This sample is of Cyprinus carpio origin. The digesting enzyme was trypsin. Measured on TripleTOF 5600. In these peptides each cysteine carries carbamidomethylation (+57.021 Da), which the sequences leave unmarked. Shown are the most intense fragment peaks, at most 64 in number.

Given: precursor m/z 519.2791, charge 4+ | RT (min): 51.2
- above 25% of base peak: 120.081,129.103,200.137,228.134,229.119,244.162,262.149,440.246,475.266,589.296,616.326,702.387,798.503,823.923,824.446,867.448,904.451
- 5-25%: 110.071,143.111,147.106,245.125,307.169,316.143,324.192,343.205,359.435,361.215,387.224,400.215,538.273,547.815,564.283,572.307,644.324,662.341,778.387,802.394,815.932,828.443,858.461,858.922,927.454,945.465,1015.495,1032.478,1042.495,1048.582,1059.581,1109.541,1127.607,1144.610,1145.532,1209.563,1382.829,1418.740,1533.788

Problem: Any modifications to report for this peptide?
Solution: Nope.

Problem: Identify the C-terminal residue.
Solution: R, arginine.

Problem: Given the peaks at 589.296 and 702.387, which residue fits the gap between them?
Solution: gap=113.091; residue=leucine or isoleucine (L/I); residue mass=113.084

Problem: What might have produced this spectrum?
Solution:
* NLLSDITRKESDLNNVSR (near certain)

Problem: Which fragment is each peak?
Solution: y15^2 at 867.448, y4 at 475.266, a2 at 200.137, y6 at 702.387, y14^2 at 823.923, y16^3 at 616.326, y5 at 589.296, y2 at 262.149, y8 at 904.451, internal-DI at 229.119, b2 at 228.134, y2-NH3 at 245.125, y15-NH3^2 at 858.922, b3-NH3 at 324.192, y3-H2O at 343.205, y12 at 1418.740, y3 at 361.215, y9-H2O at 1015.495